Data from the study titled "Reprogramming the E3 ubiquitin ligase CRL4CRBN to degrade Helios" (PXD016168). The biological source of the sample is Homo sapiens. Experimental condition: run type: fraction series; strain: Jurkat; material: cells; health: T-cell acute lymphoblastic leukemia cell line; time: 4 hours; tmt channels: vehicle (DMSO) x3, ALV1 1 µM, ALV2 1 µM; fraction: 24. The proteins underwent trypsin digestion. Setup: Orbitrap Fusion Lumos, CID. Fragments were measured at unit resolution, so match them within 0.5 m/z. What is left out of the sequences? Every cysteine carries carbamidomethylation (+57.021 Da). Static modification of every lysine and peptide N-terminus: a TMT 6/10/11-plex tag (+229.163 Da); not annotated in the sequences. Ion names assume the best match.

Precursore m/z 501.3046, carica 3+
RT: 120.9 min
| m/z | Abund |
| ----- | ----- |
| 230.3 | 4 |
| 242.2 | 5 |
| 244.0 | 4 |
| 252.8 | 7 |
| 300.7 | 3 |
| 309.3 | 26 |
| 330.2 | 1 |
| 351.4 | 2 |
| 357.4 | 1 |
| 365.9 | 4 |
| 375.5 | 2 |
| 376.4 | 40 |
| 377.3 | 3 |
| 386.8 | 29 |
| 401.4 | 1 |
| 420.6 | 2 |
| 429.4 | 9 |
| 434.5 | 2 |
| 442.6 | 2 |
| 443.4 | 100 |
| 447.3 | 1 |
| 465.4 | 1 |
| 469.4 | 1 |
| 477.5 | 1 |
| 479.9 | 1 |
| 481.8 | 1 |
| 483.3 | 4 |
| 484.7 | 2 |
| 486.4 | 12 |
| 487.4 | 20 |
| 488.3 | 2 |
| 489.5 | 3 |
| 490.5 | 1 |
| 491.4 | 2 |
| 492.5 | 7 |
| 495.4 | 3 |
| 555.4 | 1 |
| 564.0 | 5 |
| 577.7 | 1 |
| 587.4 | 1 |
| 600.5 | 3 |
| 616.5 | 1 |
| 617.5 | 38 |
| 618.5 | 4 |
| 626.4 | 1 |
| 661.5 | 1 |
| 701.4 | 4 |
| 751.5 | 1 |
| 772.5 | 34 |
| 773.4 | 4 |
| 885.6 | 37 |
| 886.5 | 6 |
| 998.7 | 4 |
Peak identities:
- y1, 376.4
- y2^2, 252.8
- y3, 617.5
- y3^2, 309.3
- y4^2, 365.9
- b4, 701.4
- b5, 772.5
- b5^2, 386.8
- b6, 885.6
- b6^2, 443.4
- b7, 998.7
- b8^2, 564.0
- y2-H2O, 486.4
- y2-NH3, 487.4
- y3-NH3, 600.5
- precursor-H2O^3, 495.4
- y1 M+1, 377.3
- y2-NH3 M+1, 488.3
- y3 M+1, 618.5
- b5 M+1, 773.4
- b6 M+1, 886.5
Potential peptides: {"DEINAILQK": "99%"}
Modifications: only the fixed ones | Bonds covered: 5 of 8 | Protein: Methionine synthase (MTR, Q99707) | Residues: 20-28 | Taxon: Homo sapiens